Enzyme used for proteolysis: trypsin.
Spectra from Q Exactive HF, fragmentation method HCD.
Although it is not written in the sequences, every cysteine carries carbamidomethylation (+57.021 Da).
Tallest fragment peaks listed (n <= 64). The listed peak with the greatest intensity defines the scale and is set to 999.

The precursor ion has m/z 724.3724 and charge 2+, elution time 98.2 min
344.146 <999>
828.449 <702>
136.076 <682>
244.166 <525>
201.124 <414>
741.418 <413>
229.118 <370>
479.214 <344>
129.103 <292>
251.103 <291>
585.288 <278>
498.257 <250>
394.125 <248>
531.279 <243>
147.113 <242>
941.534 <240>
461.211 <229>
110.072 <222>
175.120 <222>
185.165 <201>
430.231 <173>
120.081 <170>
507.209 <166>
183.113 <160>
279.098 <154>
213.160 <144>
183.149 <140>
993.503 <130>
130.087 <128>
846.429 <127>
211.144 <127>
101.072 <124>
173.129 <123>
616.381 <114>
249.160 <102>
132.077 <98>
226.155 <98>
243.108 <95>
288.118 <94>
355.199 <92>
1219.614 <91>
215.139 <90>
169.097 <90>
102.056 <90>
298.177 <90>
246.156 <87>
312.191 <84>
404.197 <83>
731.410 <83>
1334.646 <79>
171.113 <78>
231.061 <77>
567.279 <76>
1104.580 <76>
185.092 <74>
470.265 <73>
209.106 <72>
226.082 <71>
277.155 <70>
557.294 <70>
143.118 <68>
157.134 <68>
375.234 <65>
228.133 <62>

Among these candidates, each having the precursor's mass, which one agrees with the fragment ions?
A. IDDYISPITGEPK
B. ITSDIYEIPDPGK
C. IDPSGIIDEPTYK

Answer: A

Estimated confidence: 0.99
Identified fragments: imm. E = 102.056 | y1-18 = 129.103 | y1-17 = 130.087 | imm. Y = 136.076 | y1 = 147.113 | int. PI-28 = 183.149 | int. SP = 185.092 | a2 = 201.124 | int. PI = 211.144 | int. IT = 215.139 | y2-18 = 226.155 | b2 = 229.118 | int. DD = 231.061 | y2 = 244.166 | int. YI-28 = 249.160 | int. DY-28 = 251.103 | int. YI = 277.155 | int. DY = 279.098 | int. TGE = 288.118 | int. ISP = 298.177 | int. PIT = 312.191 | b3 = 344.146 | y3-18 = 355.199 | int. DDY = 394.125 | y4 = 430.231 | a4 = 479.214 | int. PITGE = 498.257 | b4 = 507.209 | y5 = 531.279 | y7 = 741.418 | y8 = 828.449 | y9 = 941.534 | y10 = 1104.580 | y11 = 1219.614 | y12 = 1334.646